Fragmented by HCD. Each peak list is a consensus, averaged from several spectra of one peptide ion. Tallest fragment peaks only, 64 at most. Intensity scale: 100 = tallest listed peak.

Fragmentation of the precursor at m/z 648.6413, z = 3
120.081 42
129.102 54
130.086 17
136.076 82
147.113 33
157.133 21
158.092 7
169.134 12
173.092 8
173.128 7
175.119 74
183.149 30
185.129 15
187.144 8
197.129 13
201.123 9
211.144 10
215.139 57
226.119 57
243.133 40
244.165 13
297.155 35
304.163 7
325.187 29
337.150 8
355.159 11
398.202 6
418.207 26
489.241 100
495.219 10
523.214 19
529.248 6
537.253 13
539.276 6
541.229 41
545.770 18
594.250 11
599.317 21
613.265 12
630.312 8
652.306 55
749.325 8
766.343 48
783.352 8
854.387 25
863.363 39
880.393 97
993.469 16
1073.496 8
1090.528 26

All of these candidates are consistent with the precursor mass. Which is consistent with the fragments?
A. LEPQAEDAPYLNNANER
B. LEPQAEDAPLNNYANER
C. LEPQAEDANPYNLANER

The answer is B.

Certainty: high
Identified fragments: immonium Y at 136.08, y1-NH3 at 158.09, y1 at 175.12, int. PL-CO at 183.15, int. PL at 211.14, a2 at 215.14, int. PQ at 226.12, b2 at 243.13, int. PQA at 297.16, y2 at 304.16, int. PLN at 325.19, int. EPQ-H2O at 337.15, int. EPQ at 355.16, y3 at 418.21, y4 at 489.24, y9-NH3²⁺ at 537.25, b5 at 539.28, int. PQAED at 541.23, y9²⁺ at 545.77, y5 at 652.31, y6-NH3 at 749.33, y6 at 766.34, b7 at 783.35, b8 at 854.39, y7-NH3 at 863.36, y7 at 880.39, y8 at 993.47, y9-NH3 at 1073.50, y9 at 1090.53